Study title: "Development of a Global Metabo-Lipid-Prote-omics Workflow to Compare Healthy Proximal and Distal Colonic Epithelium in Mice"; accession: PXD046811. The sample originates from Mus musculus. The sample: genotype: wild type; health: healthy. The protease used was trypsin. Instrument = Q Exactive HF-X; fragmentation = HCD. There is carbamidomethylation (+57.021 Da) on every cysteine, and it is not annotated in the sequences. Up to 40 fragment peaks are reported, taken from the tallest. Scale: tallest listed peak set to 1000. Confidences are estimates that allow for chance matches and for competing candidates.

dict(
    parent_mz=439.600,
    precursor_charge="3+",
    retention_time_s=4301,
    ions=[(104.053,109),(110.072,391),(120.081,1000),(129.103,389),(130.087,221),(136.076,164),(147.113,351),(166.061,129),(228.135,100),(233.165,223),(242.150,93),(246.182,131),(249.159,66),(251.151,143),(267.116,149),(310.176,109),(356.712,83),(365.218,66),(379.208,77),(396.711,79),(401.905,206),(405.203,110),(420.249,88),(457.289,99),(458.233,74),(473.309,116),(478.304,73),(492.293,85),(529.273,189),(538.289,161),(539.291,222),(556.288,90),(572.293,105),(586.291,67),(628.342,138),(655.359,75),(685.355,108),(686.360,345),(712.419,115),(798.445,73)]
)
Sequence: IHQLLPHIAFK - near certain, 99%
Mods: none | Matched intensity: 51% | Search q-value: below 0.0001 | Protein: Eukaryotic translation initiation factor 4E type 3 (Eif4e3, Q9DBB5) | Residues: 177-187 | Protein's organism: Mus musculus | Observed mass: 1315.778 Da
Fragment ions: y1 +K = 147.113; y3 +AF = 365.218; y4 +I = 478.304; y6 +PH = 712.419; y6++ = 356.712; y10+++ = 401.905; b2 +IH = 251.151; b3 +Q = 379.208; b4 +L = 492.293; b7++ +LPH = 420.249; y1-H2O = 129.103; y1-NH3 = 130.087; internal QL = 242.150; imm(H) = 110.072; imm(F) = 120.081